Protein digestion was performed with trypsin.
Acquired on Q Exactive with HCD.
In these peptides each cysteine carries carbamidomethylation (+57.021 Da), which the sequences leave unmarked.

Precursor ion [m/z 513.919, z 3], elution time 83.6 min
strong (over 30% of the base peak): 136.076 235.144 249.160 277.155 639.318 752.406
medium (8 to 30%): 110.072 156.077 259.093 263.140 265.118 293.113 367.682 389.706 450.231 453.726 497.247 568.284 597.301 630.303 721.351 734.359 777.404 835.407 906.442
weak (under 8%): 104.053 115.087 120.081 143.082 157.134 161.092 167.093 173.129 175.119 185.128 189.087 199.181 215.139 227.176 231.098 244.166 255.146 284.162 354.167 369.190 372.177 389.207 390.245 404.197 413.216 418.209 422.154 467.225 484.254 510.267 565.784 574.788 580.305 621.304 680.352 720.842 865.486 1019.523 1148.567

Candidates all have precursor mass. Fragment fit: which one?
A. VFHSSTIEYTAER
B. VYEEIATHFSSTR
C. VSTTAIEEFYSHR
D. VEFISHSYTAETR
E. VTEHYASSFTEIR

B
The b and y ion matches total 3 for A, 15 for B, 3 for C, 3 for D and 4 for E.

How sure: 99%
Peak annotations:
- imm. Y, 136.076
- a2, 235.144
- y8, 906.442
- y7, 835.407
- y6, 734.359
- y5, 597.301
- int EE, 259.093
- imm. H, 110.072
- y8^2, 453.726
- y11-H2O^2, 630.303
- y4, 450.231
- b2, 263.140
- y6^2, 367.682
- int YE, 293.113
- int YE-CO, 265.118
- y9^2, 510.267
- int YEE, 422.154
- y7^2, 418.209
- y12^2, 720.842
- y10-H2O^2, 565.784
- y9, 1019.523
- int IA, 185.128
- y10^2, 574.788
- y1, 175.119
- imm. F, 120.081
- int IA-CO, 157.134
- int ST-CO, 161.092
- y10, 1148.567
- int EE-CO, 231.098
- int EEI, 372.177
- int EEI-H2O, 354.167
- int ST, 189.087